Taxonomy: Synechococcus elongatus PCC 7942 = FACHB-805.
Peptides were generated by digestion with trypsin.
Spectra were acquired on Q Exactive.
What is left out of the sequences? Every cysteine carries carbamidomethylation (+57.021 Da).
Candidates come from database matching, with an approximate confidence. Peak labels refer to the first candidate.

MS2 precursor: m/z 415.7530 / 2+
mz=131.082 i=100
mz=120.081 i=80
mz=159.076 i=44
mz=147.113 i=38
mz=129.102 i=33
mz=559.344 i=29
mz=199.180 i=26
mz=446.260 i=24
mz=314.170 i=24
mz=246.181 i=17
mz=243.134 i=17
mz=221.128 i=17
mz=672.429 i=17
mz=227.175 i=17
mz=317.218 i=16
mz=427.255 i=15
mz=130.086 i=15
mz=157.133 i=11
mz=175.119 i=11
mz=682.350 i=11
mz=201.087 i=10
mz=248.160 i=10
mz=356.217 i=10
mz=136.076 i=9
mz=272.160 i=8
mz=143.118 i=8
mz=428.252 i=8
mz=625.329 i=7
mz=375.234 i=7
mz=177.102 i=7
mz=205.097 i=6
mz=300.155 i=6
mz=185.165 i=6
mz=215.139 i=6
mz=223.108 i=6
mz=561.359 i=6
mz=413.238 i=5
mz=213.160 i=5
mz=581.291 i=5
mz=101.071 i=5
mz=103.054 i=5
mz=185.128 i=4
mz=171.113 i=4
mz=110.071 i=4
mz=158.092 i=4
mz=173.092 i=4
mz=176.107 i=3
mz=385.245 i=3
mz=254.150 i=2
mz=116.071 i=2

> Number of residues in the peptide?
Length: 8 residues.

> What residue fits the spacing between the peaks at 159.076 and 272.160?
Gap of 113.084 observed, consistent with residue mass 113.084 for leucine or isoleucine (L/I).

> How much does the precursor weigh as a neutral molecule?
The expression (m/z − 1.00728) × 2 evaluates to 829.491 Da.

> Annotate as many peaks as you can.
y1 +K at 147.113 | y2 +V at 246.181 | y3 +A at 317.218 | y4 +E at 446.260 | y5 +I at 559.344 | y6 +L at 672.429 | b2 +SA at 159.076 | b3 +L at 272.160 | b4 +I at 385.245 | y1-H2O at 129.102 | y1-NH3 at 130.086 | y4-H2O at 428.252 | b3-H2O at 254.150 | a2 at 131.082 | int AV-CO at 143.118 | int AL-CO at 157.133 | int AV at 171.113 | int EA-CO at 173.092 | int AL at 185.128 | int LI-CO at 199.180 | int EA at 201.087 | int IE-CO at 215.139 | int LI at 227.175 | int IE at 243.134 | int EAV at 300.155 | int IEA at 314.170 | int LIE at 356.217 | int IEAV at 413.238 | int ALIE at 427.255

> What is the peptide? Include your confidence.
SALIEAVK
Match confidence: 0.99
Not ruled out: none

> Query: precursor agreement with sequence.
m/z (calc) = 415.7527; error = +0.6 ppm.